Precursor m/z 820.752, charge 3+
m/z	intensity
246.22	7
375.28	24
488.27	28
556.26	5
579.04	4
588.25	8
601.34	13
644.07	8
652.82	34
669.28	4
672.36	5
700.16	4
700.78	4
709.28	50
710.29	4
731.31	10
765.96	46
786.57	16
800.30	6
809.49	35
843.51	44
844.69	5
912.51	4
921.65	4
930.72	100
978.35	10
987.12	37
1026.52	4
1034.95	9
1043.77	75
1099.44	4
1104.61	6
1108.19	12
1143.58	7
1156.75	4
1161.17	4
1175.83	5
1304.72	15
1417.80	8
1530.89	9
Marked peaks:
m/z 246.22: y2
m/z 375.28: y3
m/z 488.27: y4
m/z 601.34: y5
m/z 672.36: y6
m/z 786.57: y7
m/z 843.51: y8
m/z 1156.75: y11
m/z 579.04: y11(2+)
m/z 731.31: b5
m/z 1104.61: b9
m/z 1175.83: b10
m/z 588.25: b10(2+)
m/z 1304.72: b11
m/z 652.82: b11(2+)
m/z 1417.80: b12
m/z 709.28: b12(2+)
m/z 1530.89: b13
m/z 765.96: b13(2+)
m/z 809.49: b14(2+)
m/z 987.12: b18(2+)
m/z 1108.19: b20(2+)
m/z 1143.58: b21(2+)
m/z 912.51: y9-18
m/z 978.35: b18-18(2+)
m/z 1034.95: b19-18(2+)
m/z 930.72: b17(2+) or y9
m/z 1043.77: y10 or b19(2+)
m/z 844.69: y8 M+1
Possible peptides: {"[TMT6plex]-VDGTESNGDAELLSGNALIEAR": "confident, 99%"}
Formula: C99[13C]4H171N28[15N]O40 | Monoisotopic mass: 2459.2343 Da | Bond coverage: 14 of 21 | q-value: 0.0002 | Protein match: Ankyrin repeat protein (PAPYR_10338, A0ABQ8U654) | Location: 1119-1140 | Precursor neutral mass: 2459.234 Da | Residues whose order the peaks leave open: V1-E5, S6-D9

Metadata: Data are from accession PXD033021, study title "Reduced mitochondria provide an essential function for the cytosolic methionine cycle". Origin (species): Paratrimastix pyriformis. Sample conditions: material: cells; tmt channels: differential centrifugation subcellular fractions (LOPIT). enzyme=trypsin. Mass spectrometer: Orbitrap Fusion. Fragmentation method: CID. Fragment m/z values are accurate only to about 0.5.